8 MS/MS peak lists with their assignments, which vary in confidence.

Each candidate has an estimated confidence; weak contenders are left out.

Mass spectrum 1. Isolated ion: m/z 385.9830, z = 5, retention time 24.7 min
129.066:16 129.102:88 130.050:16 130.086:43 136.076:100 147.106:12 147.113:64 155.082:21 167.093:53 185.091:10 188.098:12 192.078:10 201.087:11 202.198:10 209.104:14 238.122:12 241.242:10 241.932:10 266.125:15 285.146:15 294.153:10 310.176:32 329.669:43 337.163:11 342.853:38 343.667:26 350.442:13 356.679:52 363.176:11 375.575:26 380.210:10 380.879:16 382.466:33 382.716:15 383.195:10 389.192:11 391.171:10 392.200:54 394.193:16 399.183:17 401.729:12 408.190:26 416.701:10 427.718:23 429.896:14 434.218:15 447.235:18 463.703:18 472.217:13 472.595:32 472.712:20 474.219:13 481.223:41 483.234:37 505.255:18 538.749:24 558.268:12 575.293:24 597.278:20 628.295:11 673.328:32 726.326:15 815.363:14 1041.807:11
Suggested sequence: [Carbamidomethyl]-HKYEAEEQAAHQHYK (confidence 70%)
Identified fragments:
129.066 16 n/a
129.102 88 y1-H2O
130.050 16 n/a
130.086 43 y1-NH3
136.076 100 Y immonium
147.106 12 n/a
147.113 64 y1
155.082 21 n/a
167.093 53 a1
185.091 10 n/a
188.098 12 n/a
192.078 10 n/a
201.087 11 internal EA
202.198 10 n/a
209.104 14 internal AH
238.122 12 y5(3+)
241.242 10 n/a
241.932 10 n/a
266.125 15 internal HQ
285.146 15 n/a
294.153 10 n/a
310.176 32 y2
329.669 43 n/a
337.163 11 internal AHQ
342.853 38 n/a
343.667 26 b5(2+)
350.442 13 n/a
356.679 52 y5(2+)
363.176 11 n/a
375.575 26 n/a
380.210 10 n/a
380.879 16 n/a
382.466 33 n/a
382.716 15 n/a
383.195 10 n/a
389.192 11 n/a
391.171 10 n/a
392.200 54 y6(2+)
394.193 16 n/a
399.183 17 b6-H2O(2+)
401.729 12 n/a
408.190 26 b6(2+)
416.701 10 n/a
427.718 23 y7(2+)
429.896 14 n/a
434.218 15 n/a
447.235 18 y3
463.703 18 b7-H2O(2+)
472.217 13 n/a
472.595 32 n/a
472.712 20 b7(2+)
474.219 13 internal AHQH
481.223 41 n/a
483.234 37 y8-NH3(2+)
505.255 18 n/a
538.749 24 n/a
558.268 12 y4-NH3
575.293 24 y4
597.278 20 b4-H2O
628.295 11 n/a
673.328 32 n/a
726.326 15 n/a
815.363 14 b6
1041.807 11 n/a

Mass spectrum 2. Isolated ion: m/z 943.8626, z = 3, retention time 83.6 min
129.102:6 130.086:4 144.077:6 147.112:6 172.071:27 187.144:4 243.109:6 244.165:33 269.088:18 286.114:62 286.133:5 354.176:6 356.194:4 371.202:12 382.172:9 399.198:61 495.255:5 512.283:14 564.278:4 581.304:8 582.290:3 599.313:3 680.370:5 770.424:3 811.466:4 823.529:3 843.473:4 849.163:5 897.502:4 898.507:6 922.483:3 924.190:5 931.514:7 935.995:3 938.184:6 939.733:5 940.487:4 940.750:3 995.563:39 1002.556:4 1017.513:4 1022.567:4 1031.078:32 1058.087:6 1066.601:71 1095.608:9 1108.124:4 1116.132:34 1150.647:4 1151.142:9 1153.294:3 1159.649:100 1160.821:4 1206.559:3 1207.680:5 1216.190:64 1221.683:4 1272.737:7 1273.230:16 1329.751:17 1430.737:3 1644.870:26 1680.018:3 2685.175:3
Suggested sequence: [Carbamyl]-QNLLSVAAPVSQRASVSPARQVPSPVK (confidence 40%)
Identified fragments:
129.102 6 y1-H2O
130.086 4 y1-NH3
144.077 6 a1
147.112 6 y1
172.071 27 b1
187.144 4 n/a
243.109 6 n/a
244.165 33 n/a
269.088 18 b2-NH3
286.114 62 b2
286.133 5 n/a
354.176 6 n/a
356.194 4 n/a
371.202 12 a3
382.172 9 b3-NH3
399.198 61 b3
495.255 5 b4-NH3
512.283 14 b4
564.278 4 n/a
581.304 8 b5-H2O
582.290 3 b5-NH3
599.313 3 b5
680.370 5 b6-H2O
770.424 3 n/a
811.466 4 n/a
823.529 3 n/a
843.473 4 n/a
849.163 5 n/a
897.502 4 y17(2+)
898.507 6 n/a
922.483 3 n/a
924.190 5 n/a
931.514 7 n/a
935.995 3 n/a
938.184 6 precursor-NH3(3+)
939.733 5 n/a
940.487 4 n/a
940.750 3 n/a
995.563 39 y19(2+)
1002.556 4 n/a
1017.513 4 n/a
1022.567 4 y20-NH3(2+)
1031.078 32 y20(2+)
1058.087 6 y21-NH3(2+)
1066.601 71 y21(2+)
1095.608 9 n/a
1108.124 4 n/a
1116.132 34 y22(2+)
1150.647 4 y23-H2O(2+)
1151.142 9 y23-NH3(2+)
1153.294 3 n/a
1159.649 100 y23(2+)
1160.821 4 n/a
1206.559 3 n/a
1207.680 5 y24-NH3(2+)
1216.190 64 y24(2+)
1221.683 4 n/a
1272.737 7 y25(2+)
1273.230 16 y25(2+) iso1
1329.751 17 y26(2+)
1430.737 3 n/a
1644.870 26 n/a
1680.018 3 n/a
2685.175 3 n/a

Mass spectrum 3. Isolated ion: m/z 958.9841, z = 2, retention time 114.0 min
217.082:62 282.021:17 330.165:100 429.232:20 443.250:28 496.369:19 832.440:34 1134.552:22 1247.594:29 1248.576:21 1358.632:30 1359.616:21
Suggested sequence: SEILVQNWDGALDDLTK (confidence 90%)
Bonds covered: 5 of 16; Protein: Eukaryotic translation initiation factor 3 subunit E (LOC113502235, A0A7E5WFR3); Stretches of unproven order: S1-E2, V5-Q6, N7-D9, G10-K17
Identified fragments:
217.082 62 b2
282.021 17 n/a
330.165 100 b3
429.232 20 n/a
443.250 28 b4
496.369 19 n/a
832.440 34 y8
1134.552 22 n/a
1247.594 29 y11
1248.576 21 n/a
1358.632 30 y12-NH3
1359.616 21 n/a

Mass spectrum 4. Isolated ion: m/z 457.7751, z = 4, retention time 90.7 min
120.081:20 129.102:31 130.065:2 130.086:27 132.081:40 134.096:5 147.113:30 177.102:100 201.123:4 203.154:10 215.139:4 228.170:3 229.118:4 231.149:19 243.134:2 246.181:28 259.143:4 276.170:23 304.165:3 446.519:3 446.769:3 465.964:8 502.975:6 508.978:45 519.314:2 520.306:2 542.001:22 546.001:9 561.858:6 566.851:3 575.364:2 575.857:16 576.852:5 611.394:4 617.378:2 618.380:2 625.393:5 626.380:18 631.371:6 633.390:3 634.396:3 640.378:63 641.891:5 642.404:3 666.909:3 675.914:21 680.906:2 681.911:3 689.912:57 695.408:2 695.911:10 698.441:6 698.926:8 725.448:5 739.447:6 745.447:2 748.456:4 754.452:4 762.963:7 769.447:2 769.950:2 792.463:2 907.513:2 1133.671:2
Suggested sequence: [Carbamidomethyl]-FVELLLQRRAAVEVK (confidence 40%)
Identified fragments:
120.081 20 F immonium
129.102 31 y1-H2O
130.065 2 n/a
130.086 27 y1-NH3
132.081 40 n/a
134.096 5 n/a
147.113 30 y1
177.102 100 a1
201.123 4 internal VE-CO
203.154 10 n/a
215.139 4 internal EL-CO
228.170 3 y2-H2O
229.118 4 internal VE
231.149 19 n/a
243.134 2 internal EL
246.181 28 y2
259.143 4 n/a
276.170 23 a2
304.165 3 b2
446.519 3 n/a
446.769 3 n/a
465.964 8 y12(3+)
502.975 6 n/a
508.978 45 y13(3+)
519.314 2 n/a
520.306 2 n/a
542.001 22 y14(3+)
546.001 9 n/a
561.858 6 n/a
566.851 3 n/a
575.364 2 n/a
575.857 16 n/a
576.852 5 n/a
611.394 4 n/a
617.378 2 n/a
618.380 2 n/a
625.393 5 n/a
626.380 18 n/a
631.371 6 n/a
633.390 3 n/a
634.396 3 n/a
640.378 63 n/a
641.891 5 n/a
642.404 3 n/a
666.909 3 n/a
675.914 21 n/a
680.906 2 n/a
681.911 3 n/a
689.912 57 n/a
695.408 2 n/a
695.911 10 n/a
698.441 6 y12(2+)
698.926 8 n/a
725.448 5 n/a
739.447 6 n/a
745.447 2 n/a
748.456 4 n/a
754.452 4 b6-H2O
762.963 7 y13(2+)
769.447 2 n/a
769.950 2 n/a
792.463 2 n/a
907.513 2 n/a
1133.671 2 n/a

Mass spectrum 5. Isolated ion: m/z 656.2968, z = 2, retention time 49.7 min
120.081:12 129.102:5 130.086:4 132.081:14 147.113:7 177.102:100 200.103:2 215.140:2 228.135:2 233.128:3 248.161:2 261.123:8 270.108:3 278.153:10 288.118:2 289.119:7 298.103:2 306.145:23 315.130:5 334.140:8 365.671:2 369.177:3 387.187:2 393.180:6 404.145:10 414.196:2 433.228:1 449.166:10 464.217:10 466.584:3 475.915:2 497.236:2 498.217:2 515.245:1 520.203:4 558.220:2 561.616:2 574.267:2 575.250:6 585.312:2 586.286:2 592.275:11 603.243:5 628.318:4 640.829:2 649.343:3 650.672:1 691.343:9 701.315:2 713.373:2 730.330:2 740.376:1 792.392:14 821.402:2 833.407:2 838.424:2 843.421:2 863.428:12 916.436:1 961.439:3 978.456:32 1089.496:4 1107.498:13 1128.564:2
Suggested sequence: [Carbamidomethyl]-FEDATVQADMK (confidence 85%)
Bonds covered: 10 of 10; Stretches of unproven order: none
Identified fragments:
120.081 12 F immonium
129.102 5 y1-H2O
130.086 4 y1-NH3
132.081 14 n/a
147.113 7 y1
177.102 100 a1
200.103 2 internal QA
215.140 2 n/a
228.135 2 internal VQ
233.128 3 n/a
248.161 2 n/a
261.123 8 y2-NH3
270.108 3 internal DAT-H2O
278.153 10 y2
288.118 2 internal DAT
289.119 7 n/a
298.103 2 n/a
306.145 23 a2
315.130 5 internal QAD
334.140 8 b2
365.671 2 n/a
369.177 3 n/a
387.187 2 internal DATV
393.180 6 y3
404.145 10 n/a
414.196 2 internal VQAD
433.228 1 n/a
449.166 10 b3
464.217 10 y4
466.584 3 n/a
475.915 2 n/a
497.236 2 n/a
498.217 2 n/a
515.245 1 n/a
520.203 4 b4
558.220 2 n/a
561.616 2 n/a
574.267 2 y5-H2O
575.250 6 y5-NH3
585.312 2 n/a
586.286 2 n/a
592.275 11 y5
603.243 5 b5-H2O
628.318 4 n/a
640.829 2 n/a
649.343 3 n/a
650.672 1 n/a
691.343 9 y6
701.315 2 n/a
713.373 2 n/a
730.330 2 n/a
740.376 1 n/a
792.392 14 y7
821.402 2 n/a
833.407 2 n/a
838.424 2 n/a
843.421 2 n/a
863.428 12 y8
916.436 1 n/a
961.439 3 n/a
978.456 32 y9
1089.496 4 y10-H2O
1107.498 13 y10
1128.564 2 n/a

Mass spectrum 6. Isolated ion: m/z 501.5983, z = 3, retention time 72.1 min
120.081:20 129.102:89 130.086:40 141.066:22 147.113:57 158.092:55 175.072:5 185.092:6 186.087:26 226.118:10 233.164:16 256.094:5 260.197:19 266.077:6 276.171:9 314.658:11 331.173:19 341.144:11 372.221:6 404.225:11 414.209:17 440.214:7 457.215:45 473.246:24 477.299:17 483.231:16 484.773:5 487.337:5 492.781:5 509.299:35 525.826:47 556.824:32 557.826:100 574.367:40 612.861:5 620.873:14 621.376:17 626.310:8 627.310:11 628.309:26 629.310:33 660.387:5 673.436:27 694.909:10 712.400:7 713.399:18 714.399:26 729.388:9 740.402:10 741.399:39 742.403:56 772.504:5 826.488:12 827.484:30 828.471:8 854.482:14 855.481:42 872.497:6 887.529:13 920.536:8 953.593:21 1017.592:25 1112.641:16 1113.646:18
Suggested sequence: NASDPPFLRLPM[Oxidation]K via the M+1 peak (confidence 98%)
Bonds covered: 6 of 12; Protein: SWI/SNF complex subunit SMARCC2 (LOC113499562, A0A7E5W5W6); Stretches of unproven order: N1-A2, S3-D4, F7-L8, R9-M12
Identified fragments:
120.081 20 F immonium
129.102 89 y1-H2O
130.086 40 y1-NH3
141.066 22 n/a
147.113 57 y1
158.092 55 a2
175.072 5 n/a
185.092 6 n/a
186.087 26 b2
226.118 10 n/a
233.164 16 n/a
256.094 5 b3-NH3
260.197 19 n/a
266.077 6 n/a
276.171 9 n/a
314.658 11 n/a
331.173 19 n/a
341.144 11 n/a
372.221 6 n/a
404.225 11 n/a
414.209 17 n/a
440.214 7 n/a
457.215 45 n/a
473.246 24 n/a
477.299 17 y8-CH4SO(2+)
483.231 16 n/a
484.773 5 n/a
487.337 5 n/a
492.781 5 n/a
509.299 35 y8(2+)
525.826 47 y9-CH4SO(2+)
556.824 32 n/a
557.826 100 y9(2+)
574.367 40 n/a
612.861 5 n/a
620.873 14 n/a
621.376 17 n/a
626.310 8 n/a
627.310 11 n/a
628.309 26 n/a
629.310 33 n/a
660.387 5 y5
673.436 27 n/a
694.909 10 n/a
712.400 7 n/a
713.399 18 n/a
714.399 26 n/a
729.388 9 n/a
740.402 10 n/a
741.399 39 n/a
742.403 56 n/a
772.504 5 n/a
826.488 12 n/a
827.484 30 n/a
828.471 8 n/a
854.482 14 n/a
855.481 42 n/a
872.497 6 n/a
887.529 13 n/a
920.536 8 y7
953.593 21 y8-CH4SO
1017.592 25 y8
1112.641 16 n/a
1113.646 18 n/a

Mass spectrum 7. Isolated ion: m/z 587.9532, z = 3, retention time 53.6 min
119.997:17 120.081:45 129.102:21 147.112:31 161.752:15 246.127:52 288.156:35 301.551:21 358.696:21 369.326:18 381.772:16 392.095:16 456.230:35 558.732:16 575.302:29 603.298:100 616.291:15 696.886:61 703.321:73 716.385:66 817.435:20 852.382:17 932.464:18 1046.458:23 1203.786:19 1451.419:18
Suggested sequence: [Carbamyl]-AARNFLTNQSSNMHK (confidence 85%)
Bonds covered: 7 of 14; Protein: Nuclear RNA export factor 2-like (LOC113499526, A0A7E5W5D0); Stretches of unproven order: A1-N4, N8-Q9, S11-H14
Identified fragments:
119.997 17 n/a
120.081 45 F immonium
129.102 21 y1-H2O
147.112 31 y1
161.752 15 n/a
246.127 52 n/a
288.156 35 n/a
301.551 21 n/a
358.696 21 b6(2+)
369.326 18 n/a
381.772 16 n/a
392.095 16 n/a
456.230 35 b4
558.732 16 n/a
575.302 29 a5
603.298 100 b5
616.291 15 y5
696.886 61 n/a
703.321 73 y6
716.385 66 b6
817.435 20 b7
852.382 17 n/a
932.464 18 n/a
1046.458 23 y9
1203.786 19 n/a
1451.419 18 n/a

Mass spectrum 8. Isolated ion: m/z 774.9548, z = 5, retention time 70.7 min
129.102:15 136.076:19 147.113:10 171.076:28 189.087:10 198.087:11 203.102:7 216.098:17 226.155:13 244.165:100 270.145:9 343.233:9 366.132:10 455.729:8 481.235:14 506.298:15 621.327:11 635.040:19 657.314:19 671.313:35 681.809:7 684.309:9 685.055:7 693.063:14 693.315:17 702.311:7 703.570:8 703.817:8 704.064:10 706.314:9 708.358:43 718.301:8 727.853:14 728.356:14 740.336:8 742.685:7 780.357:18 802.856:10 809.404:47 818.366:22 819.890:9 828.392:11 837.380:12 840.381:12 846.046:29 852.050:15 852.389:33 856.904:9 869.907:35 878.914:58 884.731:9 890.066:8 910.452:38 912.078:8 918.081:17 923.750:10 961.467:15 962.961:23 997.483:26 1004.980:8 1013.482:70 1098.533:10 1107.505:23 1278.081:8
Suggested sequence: unassigned

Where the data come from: The origin of the sample is Trichoplusia ni. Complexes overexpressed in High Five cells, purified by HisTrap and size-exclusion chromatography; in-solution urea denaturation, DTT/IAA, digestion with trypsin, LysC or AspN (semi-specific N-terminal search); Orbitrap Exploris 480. Sample conditions: strain: High Five cells; material: purified recombinant human UBR4/KCMF1/CALM1 complex with copurified insect proteins; extract: HisTrap affinity and size-exclusion purification. Digested with trypsin. The measurements used Orbitrap Exploris 480 as the mass spectrometer and HCD for fragmentation.